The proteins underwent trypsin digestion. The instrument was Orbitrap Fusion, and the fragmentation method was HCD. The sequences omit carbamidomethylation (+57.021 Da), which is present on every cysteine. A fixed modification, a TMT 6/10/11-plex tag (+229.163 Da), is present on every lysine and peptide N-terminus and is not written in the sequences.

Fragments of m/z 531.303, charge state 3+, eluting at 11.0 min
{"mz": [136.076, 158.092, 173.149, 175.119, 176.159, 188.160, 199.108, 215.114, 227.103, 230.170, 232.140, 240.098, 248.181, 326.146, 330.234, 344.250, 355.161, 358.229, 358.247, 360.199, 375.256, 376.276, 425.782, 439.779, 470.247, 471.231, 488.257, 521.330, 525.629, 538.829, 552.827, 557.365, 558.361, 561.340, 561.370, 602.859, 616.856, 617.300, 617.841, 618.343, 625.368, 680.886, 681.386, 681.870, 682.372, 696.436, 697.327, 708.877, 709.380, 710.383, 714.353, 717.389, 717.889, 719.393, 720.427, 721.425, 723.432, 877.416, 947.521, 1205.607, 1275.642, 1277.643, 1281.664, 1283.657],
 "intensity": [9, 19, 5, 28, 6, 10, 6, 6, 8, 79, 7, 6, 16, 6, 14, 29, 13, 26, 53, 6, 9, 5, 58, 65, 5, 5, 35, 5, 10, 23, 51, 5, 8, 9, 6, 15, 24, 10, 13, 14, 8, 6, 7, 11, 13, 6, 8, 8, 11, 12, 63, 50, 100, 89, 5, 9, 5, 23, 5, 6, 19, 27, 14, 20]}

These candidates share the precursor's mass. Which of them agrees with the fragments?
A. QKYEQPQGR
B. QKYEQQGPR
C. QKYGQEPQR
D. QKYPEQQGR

Answer: D

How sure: 99%
Peaks accounted for: y1 (175.12), y2 (232.14), y3 (360.20), y4 (488.26), y5 (617.30), y6 (714.35), y7 (877.42), y8(2+) (617.84), b1 (358.23), b2(2+) (358.25), b3(2+) (439.78), b5(2+) (552.83), b6(2+) (616.86), b7(2+) (680.89), y1-17 (158.09), y2-17 (215.11), y4-18 (470.25), y4-17 (471.23), y6-17 (697.33), a1 (330.23), p-17(3+) (525.63), int PEQ (355.16), imm. Y (136.08), intact tag (230.17), y8(2+)+i (618.34), b7(2+)+i (681.39)